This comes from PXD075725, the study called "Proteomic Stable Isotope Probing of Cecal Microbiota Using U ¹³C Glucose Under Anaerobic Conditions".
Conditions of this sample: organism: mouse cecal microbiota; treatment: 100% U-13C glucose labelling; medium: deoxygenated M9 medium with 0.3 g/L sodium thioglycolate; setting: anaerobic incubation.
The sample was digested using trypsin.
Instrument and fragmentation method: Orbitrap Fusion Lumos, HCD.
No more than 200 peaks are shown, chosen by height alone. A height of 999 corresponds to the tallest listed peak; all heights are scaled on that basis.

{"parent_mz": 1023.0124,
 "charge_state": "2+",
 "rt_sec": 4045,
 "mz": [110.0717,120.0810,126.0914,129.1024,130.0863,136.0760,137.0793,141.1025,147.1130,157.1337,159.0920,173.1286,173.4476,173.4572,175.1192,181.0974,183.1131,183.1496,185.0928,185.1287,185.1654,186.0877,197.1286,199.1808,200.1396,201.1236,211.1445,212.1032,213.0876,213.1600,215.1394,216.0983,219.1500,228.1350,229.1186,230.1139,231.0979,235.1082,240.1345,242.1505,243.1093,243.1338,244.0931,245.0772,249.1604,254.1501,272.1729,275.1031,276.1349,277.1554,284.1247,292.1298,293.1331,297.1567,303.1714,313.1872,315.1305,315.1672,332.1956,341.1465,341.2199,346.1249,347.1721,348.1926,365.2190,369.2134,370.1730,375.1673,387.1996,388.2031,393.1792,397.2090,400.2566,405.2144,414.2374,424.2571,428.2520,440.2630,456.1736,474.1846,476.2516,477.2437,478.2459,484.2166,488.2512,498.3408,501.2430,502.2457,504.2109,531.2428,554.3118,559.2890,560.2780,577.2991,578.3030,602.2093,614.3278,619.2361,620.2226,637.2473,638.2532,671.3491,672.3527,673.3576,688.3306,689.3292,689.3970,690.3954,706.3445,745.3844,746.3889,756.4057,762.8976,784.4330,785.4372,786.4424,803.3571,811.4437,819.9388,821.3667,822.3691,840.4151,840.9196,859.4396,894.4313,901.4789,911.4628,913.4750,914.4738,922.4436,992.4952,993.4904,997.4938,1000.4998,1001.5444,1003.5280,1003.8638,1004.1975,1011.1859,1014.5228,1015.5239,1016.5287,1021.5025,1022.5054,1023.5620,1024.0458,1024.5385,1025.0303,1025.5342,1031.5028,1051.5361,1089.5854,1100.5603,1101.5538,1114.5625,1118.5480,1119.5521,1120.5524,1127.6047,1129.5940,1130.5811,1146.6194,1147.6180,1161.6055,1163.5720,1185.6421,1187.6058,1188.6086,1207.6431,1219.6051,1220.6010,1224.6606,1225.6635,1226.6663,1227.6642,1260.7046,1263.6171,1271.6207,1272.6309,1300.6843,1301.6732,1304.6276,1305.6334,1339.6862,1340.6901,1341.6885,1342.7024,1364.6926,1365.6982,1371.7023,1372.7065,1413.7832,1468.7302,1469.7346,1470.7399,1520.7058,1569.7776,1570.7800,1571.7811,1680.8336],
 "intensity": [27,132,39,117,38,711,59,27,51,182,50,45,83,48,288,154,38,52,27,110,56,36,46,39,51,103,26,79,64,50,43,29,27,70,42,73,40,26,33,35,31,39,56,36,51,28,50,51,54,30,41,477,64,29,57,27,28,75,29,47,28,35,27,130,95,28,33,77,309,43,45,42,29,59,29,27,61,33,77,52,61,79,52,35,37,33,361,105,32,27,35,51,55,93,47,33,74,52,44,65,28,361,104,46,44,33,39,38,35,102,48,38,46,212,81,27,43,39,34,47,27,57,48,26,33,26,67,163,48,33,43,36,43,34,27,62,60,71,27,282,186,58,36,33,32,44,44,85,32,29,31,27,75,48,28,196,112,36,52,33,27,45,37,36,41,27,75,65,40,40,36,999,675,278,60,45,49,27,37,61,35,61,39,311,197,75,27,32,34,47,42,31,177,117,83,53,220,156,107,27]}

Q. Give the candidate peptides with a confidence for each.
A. ALYQTEDPITELGINPDR (almost certain, 99%)

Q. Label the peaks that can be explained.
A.
1224.6606,y11
136.0760,Imm-Y
1225.6635,y11 iso1
292.1298,internal-YQ
501.2430,y4
671.3491,y6
1339.6862,y12
387.1996,y3
175.1192,y1
1014.5228,y9
1226.6663,y11 iso2
1569.7776,y14
784.4330,y7
1340.6901,y12 iso1
1015.5239,y9 iso1
157.1337,a2
1468.7302,y13
913.4750,y8
1570.7800,y14 iso1
348.1926,b3
1469.7346,y13 iso1
185.1287,b2
1571.7811,y14 iso2
502.2457,y4 iso1
672.3527,y6 iso1
577.2991,b5
1470.7399,y13 iso2
785.4372,y7 iso1
212.1032,internal-NP
375.1673,internal-YQT-H2O
1341.6885,y12 iso2
614.3278,y5
230.1139,internal-QT
228.1350,internal-IN
293.1331,internal-YQ iso1
213.0876,internal-DP
476.2516,b4
1227.6642,y11 iso3
137.0793,Imm-Y iso1
405.2144,internal-LYQ
1016.5287,y9 iso2
840.4151,y15-H2O 2+
560.2780,b5-NH3
1127.6047,y10
183.1496,internal-PI-CO
474.1846,internal-QTED
559.2890,b5-H2O
200.1396,internal-IN-CO
249.1604,internal-LY-CO
840.9196,y15-H2O 2+ iso1
914.4738,y8 iso1
821.3667,b7
578.3030,b5 iso1
673.3576,y6 iso2
197.1286,internal-IT-H2O
393.1792,internal-YQT
688.3306,b6-H2O
215.1394,internal-IT
997.4938,y9-NH3
803.3571,b7-H2O
388.2031,y3 iso1
231.0979,internal-TE
1207.6431,y11-NH3
243.1338,internal-EL
245.0772,internal-ED
706.3445,b6
484.2166,y4-NH3
346.1249,internal-TED
689.3292,b6-H2O iso1
370.1730,y3-NH3
922.4436,y16-NH3 2+
277.1554,internal-LY
1031.5028,b9
1342.7024,y12 iso3
185.0928,internal-DP-CO
786.4424,y7 iso2
822.3691,b7 iso1
211.1445,internal-PI

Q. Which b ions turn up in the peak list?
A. b2, b3, b4, b5, b6, b7 and b9.